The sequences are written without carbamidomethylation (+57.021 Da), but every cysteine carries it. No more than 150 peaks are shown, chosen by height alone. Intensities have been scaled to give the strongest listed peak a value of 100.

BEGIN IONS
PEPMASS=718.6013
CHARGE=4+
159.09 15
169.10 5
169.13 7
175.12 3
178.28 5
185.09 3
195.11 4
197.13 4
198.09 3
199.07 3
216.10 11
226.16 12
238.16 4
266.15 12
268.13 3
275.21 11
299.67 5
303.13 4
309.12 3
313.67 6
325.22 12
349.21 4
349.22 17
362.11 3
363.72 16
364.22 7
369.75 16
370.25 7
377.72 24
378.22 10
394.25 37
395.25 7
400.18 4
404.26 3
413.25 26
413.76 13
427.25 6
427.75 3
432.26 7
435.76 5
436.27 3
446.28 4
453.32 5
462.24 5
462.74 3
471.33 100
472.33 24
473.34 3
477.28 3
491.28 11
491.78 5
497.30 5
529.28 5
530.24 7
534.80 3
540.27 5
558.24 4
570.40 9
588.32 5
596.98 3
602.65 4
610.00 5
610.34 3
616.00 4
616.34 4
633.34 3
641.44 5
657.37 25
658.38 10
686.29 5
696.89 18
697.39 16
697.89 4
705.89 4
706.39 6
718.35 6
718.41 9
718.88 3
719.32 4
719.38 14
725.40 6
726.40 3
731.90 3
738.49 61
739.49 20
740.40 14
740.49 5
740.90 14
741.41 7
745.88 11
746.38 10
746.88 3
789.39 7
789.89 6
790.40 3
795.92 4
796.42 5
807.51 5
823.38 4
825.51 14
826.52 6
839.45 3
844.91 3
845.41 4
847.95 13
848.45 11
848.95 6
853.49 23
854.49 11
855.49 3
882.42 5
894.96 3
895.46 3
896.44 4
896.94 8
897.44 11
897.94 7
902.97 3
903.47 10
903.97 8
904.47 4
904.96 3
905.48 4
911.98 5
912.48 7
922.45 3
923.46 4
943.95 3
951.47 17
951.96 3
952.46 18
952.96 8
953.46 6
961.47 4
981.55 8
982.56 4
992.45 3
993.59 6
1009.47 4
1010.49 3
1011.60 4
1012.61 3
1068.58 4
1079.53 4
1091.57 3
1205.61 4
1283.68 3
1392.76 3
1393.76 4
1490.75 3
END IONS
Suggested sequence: KPPAPPS(ph)PVQSQSPS(ph)TNWSPAVPVKK 0.50 or KPPAPPS(ph)PVQSQSPST(ph)NWSPAVPVKK 0.25 or KPPAPPS(ph)PVQSQSPSTNWS(ph)PAVPVKK 0.20
The fragments leave the site open.
Observed mass: 2870.376 Da
Annotation (best match): 159.09 (immonium W); 169.10 (int(PA)); 169.13 (int(PV-28)); 185.09 (int(SP)); 195.11 (int(PP)); 197.13 (int(PV)); 198.09 (int(QS-18)); 216.10 (int(QS)); 226.16 (b2); 266.15 (int(PPA)); 275.21 (y2); 303.13 (int(SQS)); 325.22 (int(PVK)); 362.11 (int(PPS(ph))); 369.75 (y7(2+)); 370.25 (y7(2+) 13C); 377.72 (b8-98(2+)); 378.22 (b8-98(2+) 13C); 394.25 (b4); 395.25 (b4 13C); 400.18 (int(SQSP)); 404.26 (y8-18(2+)); 427.25 (b9-98(2+)); 427.75 (b9-98(2+) 13C); 453.32 (y4-18); 471.33 (y4); 472.33 (y4 13C); 473.34 (y4 13C2); 497.30 (y9-18(2+)); 534.80 (b11-98(2+)); 540.27 (b10(2+)); 558.24 (int(PPS(ph)PV)); 570.40 (y5); 641.44 (y6); 657.37 (b7-98); 658.38 (b7-98 13C); 686.29 (int(PPS(ph)PVQ)); 696.89 (y13-98(2+)); 697.39 (y13-98(2+) 13C); 697.89 (y13-98(2+) 13C2); 738.49 (y7); 739.49 (y7 13C); 740.40 (y14-98(2+)); 740.49 (y7 13C2); 740.90 (y14-98(2+) 13C); 741.41 (y14-98(2+) 13C2); 745.88 (y13(2+)); 746.38 (y13(2+) 13C); 746.88 (y13(2+) 13C2); 789.39 (y14(2+)); 789.89 (y14(2+) 13C); 790.40 (y14(2+) 13C2); 807.51 (y8-18); 825.51 (y8); 826.52 (y8 13C); 844.91 (y15-17(2+)); 845.41 (y15-17(2+) 13C); 847.95 (y16-98(2+)); 848.45 (y16-98(2+) 13C); 848.95 (y16-98(2+) 13C2); 853.49 (b9-98); 854.49 (b9-98 13C); 855.49 (b9-98 13C2); 896.94 (y16(2+)); 897.44 (y16(2+) 13C); 897.94 (y16(2+) 13C2); 911.98 (y17-98(2+)); 912.48 (y17-98(2+) 13C); 951.47 (b9); 952.46 (b9 13C); 953.46 (b9 13C2); 981.55 (b10-98); 982.56 (b10-98 13C); 993.59 (y9-18); 1011.60 (y9); 1012.61 (y9 13C); 1079.53 (b10); 1283.68 (b13-98); 1392.76 (y13-98); 1393.76 (y13-98 13C); 1490.75 (y13)

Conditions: Organisms in this study: Saccharomyces cerevisiae and Homo sapiens. Sample details: extract: phosphopeptides (Fe(III)-IMAC enrichment). The data come from Orbitrap Fusion Lumos.